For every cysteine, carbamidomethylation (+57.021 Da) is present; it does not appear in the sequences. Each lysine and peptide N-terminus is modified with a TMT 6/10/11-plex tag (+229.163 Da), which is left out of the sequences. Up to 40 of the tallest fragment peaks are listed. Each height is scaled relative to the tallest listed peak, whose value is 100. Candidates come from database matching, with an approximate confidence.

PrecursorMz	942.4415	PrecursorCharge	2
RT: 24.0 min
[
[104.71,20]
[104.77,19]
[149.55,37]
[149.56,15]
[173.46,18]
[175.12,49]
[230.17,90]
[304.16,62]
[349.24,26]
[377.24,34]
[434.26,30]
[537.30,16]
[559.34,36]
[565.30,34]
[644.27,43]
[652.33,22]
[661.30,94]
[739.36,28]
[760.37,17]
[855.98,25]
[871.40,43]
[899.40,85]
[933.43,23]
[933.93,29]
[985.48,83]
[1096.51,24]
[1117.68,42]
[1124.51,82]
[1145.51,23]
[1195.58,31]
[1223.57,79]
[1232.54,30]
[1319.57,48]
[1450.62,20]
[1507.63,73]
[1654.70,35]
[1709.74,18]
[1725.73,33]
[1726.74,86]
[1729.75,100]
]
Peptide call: FGMSSCPQVPMEER, almost certain
Mods: only the fixed ones
Formula: C76[13C]4H127N20[15N]O25S3
Monoisotopic mass: 1882.8579 Da
Precursor error: +5.6 ppm
Share of listed intensity explained: 73%
Bond coverage: 10 of 13
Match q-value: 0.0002
From protein: Protein CIMAP1C (CIMAP1C, Q8IXM7)
Taxon: Homo sapiens
Measured neutral mass: 1882.868 Da
Order not shown by the fragments: P7-Q8, P10-E12
Interpreted peaks: 175.12 is y1 | 304.16 is y2 | 661.30 is y5 | 760.37 is y6 | 985.48 is y8 | 1145.51 is y9 | 1232.54 is y10 | 1319.57 is y11 | 1450.62 is y12 | 1507.63 is y13 | 377.24 is b1 | 434.26 is b2 | 565.30 is b3 | 652.33 is b4 | 739.36 is b5 | 899.40 is b6 | 1124.51 is b8 | 1223.57 is b9 | 1709.74 is b13 | 644.27 is y5-17 | 871.40 is y7-17 | 349.24 is a1 | 537.30 is a3 | 1096.51 is a8 | 1195.58 is a9 | 933.43 is precursor-18^2+ | 933.93 is precursor-17^2+ | 230.17 is cleaved tag

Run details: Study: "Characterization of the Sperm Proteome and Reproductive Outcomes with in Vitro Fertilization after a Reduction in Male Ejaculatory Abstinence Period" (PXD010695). Sample origin: Homo sapiens. Recorded for this sample: material: sperm from semen; clinical group: normal. Cleaved with trypsin. Tandem mass spectra were obtained on Orbitrap Fusion by means of HCD fragmentation.